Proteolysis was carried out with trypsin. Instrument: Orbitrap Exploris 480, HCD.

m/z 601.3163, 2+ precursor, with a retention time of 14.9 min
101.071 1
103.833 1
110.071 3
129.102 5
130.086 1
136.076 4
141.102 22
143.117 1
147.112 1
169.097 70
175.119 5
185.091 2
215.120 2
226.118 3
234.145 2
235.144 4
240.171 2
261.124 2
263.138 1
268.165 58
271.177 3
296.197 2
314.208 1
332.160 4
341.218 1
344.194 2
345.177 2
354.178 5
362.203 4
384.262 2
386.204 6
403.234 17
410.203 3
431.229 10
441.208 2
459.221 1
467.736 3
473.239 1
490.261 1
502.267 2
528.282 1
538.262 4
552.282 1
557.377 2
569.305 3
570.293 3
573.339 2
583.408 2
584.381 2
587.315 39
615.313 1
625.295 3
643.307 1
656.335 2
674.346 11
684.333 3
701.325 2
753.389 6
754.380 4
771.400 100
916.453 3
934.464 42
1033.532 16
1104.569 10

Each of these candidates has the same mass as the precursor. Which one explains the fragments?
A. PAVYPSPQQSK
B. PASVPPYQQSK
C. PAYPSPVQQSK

A, sequence PAVYPSPQQSK. Tally of matched b and y ions: 17 for A, 7 for B and 8 for C.

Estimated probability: 99%
Marked peaks: y7 at 771.400, b2 at 169.097, b3 at 268.165, y8 at 934.464, y5 at 587.315, a2 at 141.102, a4 at 403.234, y9 at 1033.532, y6 at 674.346, b4 at 431.229, y10 at 1104.569, y7-H2O at 753.389, y7++ at 386.204, int. PQQ at 354.178, y1-H2O at 129.102, y3 at 362.203, int. PSPQQ at 538.262, immonium Y at 136.076, y7-NH3 at 754.380, int. VY-CO at 235.144, y8++ at 467.736, int. PSPQQS at 625.295, int. PQ at 226.118, y5-NH3 at 570.293, int. PSPQ at 410.203, y5-H2O at 569.305, y8-H2O at 916.453, int. SPQQ at 441.208, y3-NH3 at 345.177, a3 at 240.171, y2 at 234.145, y6-H2O at 656.335, y3-H2O at 344.194, int. YP at 261.124, int. PS at 185.091, y1 at 147.112, y4-NH3 at 473.239, b6 at 615.313, int. VY at 263.138, y4 at 490.261, y8-NH3++ at 459.221, y1-NH3 at 130.086, immonium Q at 101.071, b5 at 528.282